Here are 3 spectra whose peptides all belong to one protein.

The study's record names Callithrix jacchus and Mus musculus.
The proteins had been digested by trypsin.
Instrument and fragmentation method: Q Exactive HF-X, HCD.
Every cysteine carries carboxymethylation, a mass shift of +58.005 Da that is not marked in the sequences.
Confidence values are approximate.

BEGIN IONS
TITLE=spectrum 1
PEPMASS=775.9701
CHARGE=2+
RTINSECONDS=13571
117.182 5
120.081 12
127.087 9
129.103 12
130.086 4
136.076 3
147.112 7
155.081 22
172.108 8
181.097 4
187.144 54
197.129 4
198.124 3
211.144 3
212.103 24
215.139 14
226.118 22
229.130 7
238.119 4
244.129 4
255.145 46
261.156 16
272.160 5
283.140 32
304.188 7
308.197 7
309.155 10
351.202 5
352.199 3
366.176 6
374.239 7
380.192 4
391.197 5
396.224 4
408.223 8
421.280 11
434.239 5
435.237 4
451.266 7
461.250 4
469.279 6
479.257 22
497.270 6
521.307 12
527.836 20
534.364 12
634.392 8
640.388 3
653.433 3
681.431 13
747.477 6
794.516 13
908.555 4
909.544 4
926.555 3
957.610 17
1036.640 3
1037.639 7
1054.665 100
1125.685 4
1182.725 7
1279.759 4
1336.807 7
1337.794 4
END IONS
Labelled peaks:
| m/z | ion |
|---|---|
| 147.112 | y1+ |
| 261.156 | y2+ |
| 374.239 | y3+ |
| 521.307 | y4+ |
| 634.392 | y5+ |
| 747.477 | y6+ |
| 957.610 | y8+ |
| 1054.665 | y9+ |
| 527.836 | y9++ |
| 1182.725 | y11+ |
| 1279.759 | y12+ |
| 640.388 | y12++ |
| 1336.807 | y13+ |
| 215.139 | b2+ |
| 272.160 | b3+ |
| 497.270 | b6+ |
| 129.103 | y1-H2O+ |
| 130.086 | y1-NH3+ |
| 244.129 | y2-NH3+ |
| 1037.639 | y9-NH3+ |
| 197.129 | b2-H2O+ |
| 351.202 | b4-H2O+ |
| 408.223 | b5-H2O+ |
| 479.257 | b6-H2O+ |
| 187.144 | a2+ |
| 469.279 | a6+ |
| 127.087 | internal GP-CO |
| 155.081 | internal GP |
| 211.144 | internal PL |
| 212.103 | internal GPG |
| 226.118 | internal PGA |
| 283.140 | internal GPGA |
| 308.197 | internal PPL |
| 421.280 | internal PPLL |
| 534.364 | internal PPLLL |
| 681.431 | internal PPLLLF |
| 120.081 | imm F |
Peptide matches:
* TLGPGAPPLLLFLNK (prob. 99%)

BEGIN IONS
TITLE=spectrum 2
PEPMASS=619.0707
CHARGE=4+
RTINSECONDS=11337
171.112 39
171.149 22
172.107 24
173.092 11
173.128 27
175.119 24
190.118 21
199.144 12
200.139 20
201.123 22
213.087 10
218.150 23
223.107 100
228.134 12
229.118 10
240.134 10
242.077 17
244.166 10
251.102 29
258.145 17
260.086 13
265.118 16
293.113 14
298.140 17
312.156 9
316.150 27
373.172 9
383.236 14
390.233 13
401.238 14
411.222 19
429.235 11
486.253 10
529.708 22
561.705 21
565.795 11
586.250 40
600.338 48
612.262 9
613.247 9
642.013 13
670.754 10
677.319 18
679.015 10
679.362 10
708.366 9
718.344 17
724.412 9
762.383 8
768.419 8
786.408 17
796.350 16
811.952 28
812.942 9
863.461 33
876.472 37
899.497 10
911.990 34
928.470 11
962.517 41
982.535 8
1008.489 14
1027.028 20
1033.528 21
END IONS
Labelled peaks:
| m/z | ion |
|---|---|
| 218.150 | y2+ |
| 786.408 | y7+ |
| 899.497 | y8+ |
| 811.952 | y15++ |
| 876.472 | y16++ |
| 911.990 | y17++ |
| 962.517 | y18++ |
| 642.013 | y18+++ |
| 1027.028 | y19++ |
| 171.112 | b2+ |
| 258.145 | b3+ |
| 200.139 | y2-H2O+ |
| 201.123 | y2-NH3+ |
| 240.134 | b3-H2O+ |
| 928.470 | b18-H2O++ |
| 298.140 | internal PEA |
| 316.150 | internal ESV |
Peptide matches:
* GLSYETAESVRPVGQLADRPEAK (prob. 99%)

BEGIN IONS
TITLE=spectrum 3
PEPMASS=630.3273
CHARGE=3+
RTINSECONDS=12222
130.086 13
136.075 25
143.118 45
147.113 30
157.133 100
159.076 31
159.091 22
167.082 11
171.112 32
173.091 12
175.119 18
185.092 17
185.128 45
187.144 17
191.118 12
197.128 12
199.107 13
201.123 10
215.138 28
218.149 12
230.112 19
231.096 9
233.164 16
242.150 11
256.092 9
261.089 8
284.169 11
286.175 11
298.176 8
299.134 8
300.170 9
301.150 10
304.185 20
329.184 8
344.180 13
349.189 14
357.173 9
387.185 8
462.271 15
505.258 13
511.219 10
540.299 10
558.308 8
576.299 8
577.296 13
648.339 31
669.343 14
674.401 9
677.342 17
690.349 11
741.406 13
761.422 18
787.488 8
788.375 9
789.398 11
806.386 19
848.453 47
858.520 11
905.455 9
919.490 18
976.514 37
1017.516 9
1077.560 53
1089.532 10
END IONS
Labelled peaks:
| m/z | ion |
|---|---|
| 147.113 | y1+ |
| 505.258 | y4+ |
| 576.299 | y5+ |
| 677.342 | y6+ |
| 806.386 | y7+ |
| 905.455 | y8+ |
| 1089.532 | y10+ |
| 215.138 | b2+ |
| 558.308 | b5+ |
| 130.086 | y1-NH3+ |
| 387.185 | y3-NH3+ |
| 788.375 | y7-H2O+ |
| 197.128 | b2-H2O+ |
| 540.299 | b5-H2O+ |
| 187.144 | a2+ |
Peptide matches:
* ITLTEIEPSVETATQEK (prob. 99%)

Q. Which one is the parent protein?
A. Reticulon (RTN1, F7I1P9, Callithrix jacchus).

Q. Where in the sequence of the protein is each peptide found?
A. ITLTEIEPSVETATQEK (282-298), GLSYETAESVRPVGQLADRPEAK (364-386), TLGPGAPPLLLFLNK (571-585).

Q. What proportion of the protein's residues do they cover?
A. Covered: 55 of 775 residues = 7%.